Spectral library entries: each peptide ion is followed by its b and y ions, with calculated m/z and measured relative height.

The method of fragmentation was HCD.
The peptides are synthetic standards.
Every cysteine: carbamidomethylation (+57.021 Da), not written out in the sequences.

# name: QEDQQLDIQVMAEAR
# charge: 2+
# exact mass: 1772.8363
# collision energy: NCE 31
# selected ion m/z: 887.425
| m/z | Intensity | Annotation |
| :-: | :-: | :-: |
| 175.119 | 330 | y1 |
| 246.156 | 290 | y2 |
| 258.108 | 190 | b2 |
| 373.135 | 290 | b3 |
| 375.199 | 140 | y3 |
| 446.236 | 340 | y4 |
| 501.194 | 230 | b4 |
| 577.276 | 500 | y5 |
| 676.345 | 490 | y6 |
| 804.403 | 789 | y7 |
| 917.487 | 589 | y8 |
| 1032.514 | 999 | y9 |
| 1145.598 | 839 | y10 |
| 1273.657 | 340 | y11 |
| 1516.742 | 180 | y13 |
END

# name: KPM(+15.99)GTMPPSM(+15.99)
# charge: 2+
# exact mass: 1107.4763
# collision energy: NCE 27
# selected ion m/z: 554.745
| m/z | Intensity | Annotation |
| :-: | :-: | :-: |
| 166.053 | 494 | y1 |
| 226.155 | 107 | b2 |
| 253.085 | 86 | y2 |
| 331.654 | 43 | b6^2 |
| 350.138 | 258 | y3 |
| 380.180 | 107 | b7^2 |
| 428.706 | 54 | b8^2 |
| 447.191 | 999 | y4 |
| 472.222 | 75 | b9^2 |
| 662.300 | 935 | b6 |
| 759.353 | 150 | b7 |
| 943.438 | 301 | b9 |
END

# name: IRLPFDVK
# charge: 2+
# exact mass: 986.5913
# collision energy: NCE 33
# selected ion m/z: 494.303
| m/z | Intensity | Annotation |
| :-: | :-: | :-: |
| 147.113 | 280 | y1 |
| 246.181 | 400 | y2 |
| 270.192 | 40 | b2 |
| 361.208 | 20 | y3 |
| 371.716 | 40 | b6^2 |
| 383.277 | 50 | b3 |
| 627.398 | 40 | b5 |
| 718.413 | 20 | y6 |
| 742.425 | 999 | b6 |
| 841.493 | 110 | b7 |
END

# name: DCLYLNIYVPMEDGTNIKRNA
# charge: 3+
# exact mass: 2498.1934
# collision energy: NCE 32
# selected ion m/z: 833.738
| m/z | Intensity | Annotation |
| :-: | :-: | :-: |
| 276.065 | 849 | b2 |
| 360.199 | 90 | y3 |
| 389.149 | 589 | b3 |
| 488.294 | 50 | y4 |
| 552.212 | 150 | b4 |
| 559.283 | 40 | y10^2 |
| 601.378 | 30 | y5 |
| 624.804 | 70 | y11^2 |
| 665.296 | 90 | b5 |
| 673.330 | 999 | y12^2 |
| 715.421 | 30 | y6 |
| 722.864 | 170 | y13^2 |
| 779.339 | 20 | b6 |
| 804.396 | 110 | y14^2 |
| 816.469 | 20 | y7 |
| 860.938 | 30 | y15^2 |
| 873.490 | 270 | y8 |
| 892.423 | 50 | b7 |
| 917.959 | 60 | y16^2 |
| 974.501 | 50 | y17^2 |
| 988.517 | 100 | y9 |
| 1056.033 | 30 | y18^2 |
| 1117.560 | 90 | y10 |
| 1248.600 | 40 | y11 |
| 1345.653 | 609 | y12 |
| 1444.721 | 40 | y13 |
END

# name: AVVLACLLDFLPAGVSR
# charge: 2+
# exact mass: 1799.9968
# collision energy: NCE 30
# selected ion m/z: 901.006
| m/z | Intensity | Annotation |
| :-: | :-: | :-: |
| 171.113 | 300 | b2 |
| 175.119 | 200 | y1 |
| 262.151 | 50 | y2 |
| 270.181 | 440 | b3 |
| 383.265 | 80 | b4 |
| 454.302 | 80 | b5 |
| 586.331 | 999 | y6 |
| 614.333 | 80 | b6 |
| 699.415 | 290 | y7 |
| 727.417 | 130 | b7 |
| 846.483 | 529 | y8 |
| 955.528 | 50 | b9 |
| 961.510 | 659 | y9 |
| 1074.594 | 579 | y10 |
| 1187.678 | 330 | y11 |
| 1347.709 | 390 | y12 |
| 1418.746 | 380 | y13 |
| 1531.830 | 50 | y14 |
END

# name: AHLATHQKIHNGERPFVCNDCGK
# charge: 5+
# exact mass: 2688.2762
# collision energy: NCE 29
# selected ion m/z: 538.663
| m/z | Intensity | Annotation |
| :-: | :-: | :-: |
| 147.113 | 150 | y1 |
| 204.134 | 200 | y2 |
| 209.103 | 999 | b2 |
| 316.169 | 50 | b6^2 |
| 322.187 | 210 | b3 |
| 364.165 | 509 | y3 |
| 377.136 | 90 | y6^2 |
| 379.881 | 170 | b10^3 |
| 393.224 | 50 | b4 |
| 479.192 | 140 | y4 |
| 494.272 | 70 | b5 |
| 563.912 | 110 | y14^3 |
| 569.317 | 120 | b10^2 |
| 593.235 | 190 | y5 |
| 601.607 | 70 | y15^3 |
| 613.324 | 310 | b16^3 |
| 631.331 | 100 | b6 |
| 644.305 | 70 | y16^3 |
| 646.347 | 220 | b17^3 |
| 686.991 | 90 | y17^3 |
| 699.690 | 100 | b18^3 |
| 719.814 | 380 | y12^2 |
| 732.678 | 110 | y18^3 |
| 737.704 | 70 | b19^3 |
| 753.265 | 240 | y6 |
| 766.360 | 90 | y19^3 |
| 776.047 | 90 | b20^3 |
| 776.835 | 370 | y13^2 |
| 845.365 | 120 | y14^2 |
END